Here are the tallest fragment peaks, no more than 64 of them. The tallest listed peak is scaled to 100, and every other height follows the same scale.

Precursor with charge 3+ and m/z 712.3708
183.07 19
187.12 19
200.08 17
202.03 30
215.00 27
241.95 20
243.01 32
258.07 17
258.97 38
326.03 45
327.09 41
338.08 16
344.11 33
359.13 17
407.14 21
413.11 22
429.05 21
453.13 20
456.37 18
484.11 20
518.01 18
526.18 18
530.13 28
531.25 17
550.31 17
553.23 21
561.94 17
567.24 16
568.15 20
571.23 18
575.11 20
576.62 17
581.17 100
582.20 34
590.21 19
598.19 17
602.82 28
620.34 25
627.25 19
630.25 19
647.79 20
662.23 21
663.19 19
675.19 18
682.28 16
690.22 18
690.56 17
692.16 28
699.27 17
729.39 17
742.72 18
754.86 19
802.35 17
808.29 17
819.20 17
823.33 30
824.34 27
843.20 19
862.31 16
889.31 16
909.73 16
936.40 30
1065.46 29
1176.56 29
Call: SNGIIETINQELLEPAHEK (probable)
Mods: none | Chemical formula: C92H151N25O33 | Theoretical neutral mass: 2134.0906 Da | Error: -0.0 ppm | Matched intensity: 32% | Protein: Uncharacterized protein (Tery_3924, Q10XR8) | Precursor neutral mass: 2134.091 Da
Peak annotations:
183.07 19 n/a
187.12 19 n/a
200.08 17 n/a
202.03 30 b2
215.00 27 n/a
241.95 20 b3-NH3
243.01 32 b5^2 or y4^2
258.07 17 y2-H2O
258.97 38 b3
326.03 45 n/a
327.09 41 n/a
338.08 16 n/a
344.11 33 a4
359.13 17 n/a
407.14 21 n/a
413.11 22 y3
429.05 21 n/a
453.13 20 n/a
456.37 18 n/a
484.11 20 y4
518.01 18 n/a
526.18 18 n/a
530.13 28 n/a
531.25 17 n/a
550.31 17 n/a
553.23 21 n/a
561.94 17 n/a
567.24 16 n/a
568.15 20 n/a
571.23 18 n/a
575.11 20 n/a
576.62 17 n/a
581.17 100 y5
582.20 34 y5 isotope
590.21 19 n/a
598.19 17 n/a
602.82 28 n/a
620.34 25 n/a
627.25 19 n/a
630.25 19 n/a
647.79 20 b12-H2O^2
662.23 21 n/a
663.19 19 n/a
675.19 18 n/a
682.28 16 n/a
690.22 18 n/a
690.56 17 n/a
692.16 28 n/a
699.27 17 n/a
729.39 17 n/a
742.72 18 n/a
754.86 19 n/a
802.35 17 n/a
808.29 17 n/a
819.20 17 n/a
823.33 30 y7
824.34 27 n/a
843.20 19 n/a
862.31 16 b16^2
889.31 16 n/a
909.73 16 n/a
936.40 30 y8
1065.46 29 y9
1176.56 29 n/a

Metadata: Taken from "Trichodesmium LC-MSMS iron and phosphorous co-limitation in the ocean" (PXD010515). Sample organism: Trichodesmium erythraeum IMS101. Sample conditions: strain: IMS101. For digestion, trypsin was used. Run on Orbitrap Fusion. Low-resolution MS/MS; allow 0.5 m/z on fragment masses.